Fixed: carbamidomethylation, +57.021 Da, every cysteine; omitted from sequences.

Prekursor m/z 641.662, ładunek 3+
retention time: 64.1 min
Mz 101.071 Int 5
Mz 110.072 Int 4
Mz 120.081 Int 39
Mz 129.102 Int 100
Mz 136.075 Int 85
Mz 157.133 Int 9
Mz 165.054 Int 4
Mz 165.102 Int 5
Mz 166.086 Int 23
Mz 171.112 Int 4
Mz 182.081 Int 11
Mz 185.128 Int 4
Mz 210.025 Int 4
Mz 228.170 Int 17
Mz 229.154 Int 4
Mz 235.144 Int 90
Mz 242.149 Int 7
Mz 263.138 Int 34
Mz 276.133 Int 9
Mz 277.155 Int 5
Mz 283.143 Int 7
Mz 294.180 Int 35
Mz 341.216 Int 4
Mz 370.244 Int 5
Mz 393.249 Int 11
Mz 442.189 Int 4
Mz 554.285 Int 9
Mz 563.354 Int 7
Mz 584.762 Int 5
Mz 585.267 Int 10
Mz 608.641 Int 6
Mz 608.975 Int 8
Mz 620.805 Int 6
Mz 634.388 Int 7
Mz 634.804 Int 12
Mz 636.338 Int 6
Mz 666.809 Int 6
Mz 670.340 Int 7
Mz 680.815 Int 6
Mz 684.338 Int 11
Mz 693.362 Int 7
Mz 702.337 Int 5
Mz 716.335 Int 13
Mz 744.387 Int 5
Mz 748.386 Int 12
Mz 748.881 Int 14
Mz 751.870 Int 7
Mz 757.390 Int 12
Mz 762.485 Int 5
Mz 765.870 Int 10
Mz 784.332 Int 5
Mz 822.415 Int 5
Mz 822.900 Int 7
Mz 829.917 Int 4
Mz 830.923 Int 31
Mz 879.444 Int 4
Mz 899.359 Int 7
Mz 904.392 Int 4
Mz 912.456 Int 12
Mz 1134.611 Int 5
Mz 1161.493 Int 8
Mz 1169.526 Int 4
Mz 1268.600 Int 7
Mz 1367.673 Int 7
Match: VYFQNHDAADKAAVVKF
Estimated probability: 0.99
Other possibilities: none close
Mods: none
Theoretical neutral mass: 1921.9686 Da
Share of listed intensity explained: 68%
Backbone bonds with an ion: 14 of 16
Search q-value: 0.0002
Organism: Homo sapiens
Precursor neutral mass: 1921.964 Da
Order not shown by the fragments: A8-D10
Peak identities: 235.14 a2, 136.08 imm Y, 120.08 imm F, 294.18 y2, 263.14 b2, 830.92 y15^2, 166.09 y1, 228.17 VK internal, 748.88 y14-NH3^2, 716.34 b13^2, 748.39 y14-H2O^2, 912.46 y16^2, 757.39 y14^2, 393.25 y3, 765.87 b14^2, 276.13 FQ internal, 554.29 y15^3, 1161.49 b10, 608.98 y16^3+i, 563.35 y5, 693.36 y13^2, 634.39 y6, 242.15 AAV internal, 636.34 y12^2, 608.64 y16^3, 680.82 b12^2, 762.49 y7, 277.16 y2-NH3, 101.07 imm Q, 370.24 KAAV internal, 1134.61 y11, 822.42 y15-NH3^2, 879.44 b16^2, 110.07 imm H, 171.11 AV internal, 904.39 b7, 341.22 AAVV internal

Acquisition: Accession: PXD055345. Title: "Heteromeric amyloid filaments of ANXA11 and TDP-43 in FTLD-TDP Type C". Organism of origin: Homo sapiens. Sample details: material: prefrontal cortex, sarkosyl-insoluble filament extract; clinical group: FTLD-TDP type C; extract: sarkosyl-insoluble, chymotrypsin digest; fraction: 1. Digestion enzyme: chymotrypsin. Spectra were recorded on Q Exactive Plus using HCD fragmentation.